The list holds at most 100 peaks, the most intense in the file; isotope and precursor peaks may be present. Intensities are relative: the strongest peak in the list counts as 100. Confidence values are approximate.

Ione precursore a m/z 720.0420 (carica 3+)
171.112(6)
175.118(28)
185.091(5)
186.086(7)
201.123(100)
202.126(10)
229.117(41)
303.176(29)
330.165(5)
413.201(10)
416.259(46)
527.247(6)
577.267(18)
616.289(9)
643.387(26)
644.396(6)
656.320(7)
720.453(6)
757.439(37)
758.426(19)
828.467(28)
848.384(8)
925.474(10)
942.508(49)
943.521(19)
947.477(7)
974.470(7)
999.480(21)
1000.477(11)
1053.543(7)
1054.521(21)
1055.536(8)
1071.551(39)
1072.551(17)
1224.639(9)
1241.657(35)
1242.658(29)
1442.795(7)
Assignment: DITTNATSIGLENANNILQR 0.99
Elemental formula: C89H152N28O34 | Theoretical neutral mass: 2157.1026 Da | Precursor error: +0.7 ppm | Matched intensity: 77% | Backbone bonds with an ion: 12 of 19 | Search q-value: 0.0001 | From protein: Nuclear division defective protein 1 (NDD1, Q08887) | Location: 299-318 | Protein's organism: Saccharomyces cerevisiae
Fragment assignments:
175.12: y1
303.18: y2
416.26: y3
643.39: y5
828.47: y7
942.51: y8
1071.55: y9
1241.66: y11
229.12: b2
330.17: b3
616.29: b6
974.47: b10
925.47: y8-NH3
1053.54: y9-H2O
1054.52: y9-NH3
1224.64: y11-NH3
413.20: b4-H2O
527.25: b5-H2O
201.12: a2
171.11: internal IG
186.09: internal NA
202.13: a2 isotope
644.40: y5 isotope
1072.55: y9 isotope
1242.66: y11 isotope

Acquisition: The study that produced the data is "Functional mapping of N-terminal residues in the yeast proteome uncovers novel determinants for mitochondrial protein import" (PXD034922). The sample was sourced from Saccharomyces cerevisiae. The protein sample was treated with trypsin for digestion. Instrument used: Q Exactive. Fragmentation used: HCD.